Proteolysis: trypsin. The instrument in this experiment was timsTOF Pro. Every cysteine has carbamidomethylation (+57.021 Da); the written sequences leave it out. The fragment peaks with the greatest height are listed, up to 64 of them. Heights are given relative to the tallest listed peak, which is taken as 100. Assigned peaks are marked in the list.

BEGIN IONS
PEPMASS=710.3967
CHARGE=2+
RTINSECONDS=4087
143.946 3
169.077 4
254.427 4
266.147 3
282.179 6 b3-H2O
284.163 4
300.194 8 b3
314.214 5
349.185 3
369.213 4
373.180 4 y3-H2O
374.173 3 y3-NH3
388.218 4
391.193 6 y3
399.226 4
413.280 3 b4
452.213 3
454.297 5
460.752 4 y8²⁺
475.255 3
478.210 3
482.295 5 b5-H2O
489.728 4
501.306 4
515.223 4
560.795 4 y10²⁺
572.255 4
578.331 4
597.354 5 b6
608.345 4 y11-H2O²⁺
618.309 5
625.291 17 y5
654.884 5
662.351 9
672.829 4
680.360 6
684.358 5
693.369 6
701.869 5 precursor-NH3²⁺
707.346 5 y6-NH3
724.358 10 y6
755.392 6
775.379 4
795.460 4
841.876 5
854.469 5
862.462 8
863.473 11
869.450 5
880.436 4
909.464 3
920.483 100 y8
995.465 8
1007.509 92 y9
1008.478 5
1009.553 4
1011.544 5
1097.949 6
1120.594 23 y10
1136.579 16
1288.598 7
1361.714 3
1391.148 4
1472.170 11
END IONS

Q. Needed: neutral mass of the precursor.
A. 1418.779 Da, the result of (m/z minus 1.00728) times 2.

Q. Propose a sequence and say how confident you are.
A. VSLLSPVVYASER
Confidence: 99%

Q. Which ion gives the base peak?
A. The ion at m/z 920.483 is y8, corresponding to the last 8 residues (PVVYASER), charge 1+.

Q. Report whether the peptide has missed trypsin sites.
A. No.

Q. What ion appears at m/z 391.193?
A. The signal at m/z 391.193 is annotated y3: the last 3 residues (SER), charge 1+.

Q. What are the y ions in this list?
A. y3, y5, y6, y8, y9 and y10.